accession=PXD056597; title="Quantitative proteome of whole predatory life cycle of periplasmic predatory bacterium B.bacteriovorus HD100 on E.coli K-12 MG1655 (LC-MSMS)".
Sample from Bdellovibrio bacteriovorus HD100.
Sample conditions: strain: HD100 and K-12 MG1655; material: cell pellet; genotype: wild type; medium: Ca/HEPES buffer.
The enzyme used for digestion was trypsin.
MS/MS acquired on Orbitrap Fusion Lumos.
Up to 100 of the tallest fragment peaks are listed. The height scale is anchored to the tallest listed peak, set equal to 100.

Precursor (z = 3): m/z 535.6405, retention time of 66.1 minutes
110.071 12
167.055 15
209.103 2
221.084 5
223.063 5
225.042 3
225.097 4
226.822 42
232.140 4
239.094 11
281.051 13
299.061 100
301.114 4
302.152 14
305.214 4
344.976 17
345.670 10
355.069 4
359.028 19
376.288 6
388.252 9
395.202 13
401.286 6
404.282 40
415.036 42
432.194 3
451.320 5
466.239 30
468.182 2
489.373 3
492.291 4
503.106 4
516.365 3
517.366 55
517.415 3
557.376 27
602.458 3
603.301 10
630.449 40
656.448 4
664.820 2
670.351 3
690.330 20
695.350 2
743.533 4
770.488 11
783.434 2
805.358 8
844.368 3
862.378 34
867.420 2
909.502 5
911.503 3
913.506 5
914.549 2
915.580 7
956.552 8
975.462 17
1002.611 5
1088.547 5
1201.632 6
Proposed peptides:
#1 (+304.21)-VLLLGDSHAYGR, 0.99
Mods: a TMTpro tag on the N-terminus
Calculated mass: 1603.9007 Da
Bonds covered: 10 of 11
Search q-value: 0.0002
Order taken from the database: G11-R12
Peak assignments: 232.140 -> y2; 395.202 -> y3; 466.239 -> y4; 603.301 -> y5; 302.152 -> y5^2+; 690.330 -> y6; 345.670 -> y6^2+; 805.358 -> y7; 862.378 -> y8; 975.462 -> y9; 1088.547 -> y10; 1201.632 -> y11; 404.282 -> b1; 517.366 -> b2; 630.449 -> b3; 743.533 -> b4; 915.580 -> b6; 1002.611 -> b7; 844.368 -> y8-H2O; 376.288 -> a1; 489.373 -> a2; 602.458 -> a3; 209.103 -> int(HA); 225.097 -> int(SH); 110.071 -> immonium H; 305.214 -> cleaved tag